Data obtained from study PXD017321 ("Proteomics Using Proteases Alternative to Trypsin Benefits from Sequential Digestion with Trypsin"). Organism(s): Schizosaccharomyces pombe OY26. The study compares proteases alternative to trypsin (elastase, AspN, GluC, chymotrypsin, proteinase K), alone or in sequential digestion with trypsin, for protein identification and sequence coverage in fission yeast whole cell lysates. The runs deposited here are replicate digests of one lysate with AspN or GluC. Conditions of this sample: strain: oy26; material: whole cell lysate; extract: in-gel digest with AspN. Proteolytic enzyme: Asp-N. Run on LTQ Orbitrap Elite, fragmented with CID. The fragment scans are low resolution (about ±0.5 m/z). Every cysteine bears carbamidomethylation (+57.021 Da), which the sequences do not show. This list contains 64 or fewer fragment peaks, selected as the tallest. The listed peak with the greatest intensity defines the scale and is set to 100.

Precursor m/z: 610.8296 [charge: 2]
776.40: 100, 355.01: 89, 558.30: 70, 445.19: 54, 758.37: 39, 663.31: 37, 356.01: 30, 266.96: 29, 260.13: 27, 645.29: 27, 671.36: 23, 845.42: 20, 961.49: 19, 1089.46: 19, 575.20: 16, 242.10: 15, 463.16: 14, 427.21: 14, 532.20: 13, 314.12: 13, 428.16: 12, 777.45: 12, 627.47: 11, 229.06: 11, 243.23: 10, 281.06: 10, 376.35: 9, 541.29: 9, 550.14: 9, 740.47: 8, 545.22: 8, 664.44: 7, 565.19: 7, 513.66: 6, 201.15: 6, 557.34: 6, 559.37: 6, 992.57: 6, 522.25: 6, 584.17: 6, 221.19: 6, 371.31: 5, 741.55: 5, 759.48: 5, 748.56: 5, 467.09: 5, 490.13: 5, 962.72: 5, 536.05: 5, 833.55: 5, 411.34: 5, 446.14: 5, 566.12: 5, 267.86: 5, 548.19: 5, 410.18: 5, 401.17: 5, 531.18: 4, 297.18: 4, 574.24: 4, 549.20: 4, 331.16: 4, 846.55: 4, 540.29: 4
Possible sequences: {"DLFSSLLGQQL": 0.99}
Chemical formula: C55H89N13O18
Theoretical neutral mass: 1219.6449 Da
Precursor error: -0.2 ppm
Share of listed intensity explained: 62%
Bond coverage: 8 of 10
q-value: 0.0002
Neutral mass: 1219.645 Da
Residues the ladder does not order: D1-L2, G8-Q9
What each peak is: 201.15 [a2], 229.06 [b2], 242.10 [y2-H2O], 260.13 [y2], 427.21 [y4-H2O], 445.19 [y4], 463.16 [b4], 522.25 [a5], 532.20 [b5-H2O], 540.29 [y5-H2O], 541.29 [y5-NH3], 550.14 [b5], 558.30 [y5], 559.37 [y5 M+1], 645.29 [b6-H2O], 663.31 [b6], 664.44 [b6 M+1], 671.36 [y6], 740.47 [y7-H2O], 758.37 [y7], 759.48 [y7 M+1], 776.40 [b7], 777.45 [b7 M+1], 845.42 [y8], 846.55 [y8 M+1], 961.49 [b9], 992.57 [y9], 1089.46 [b10]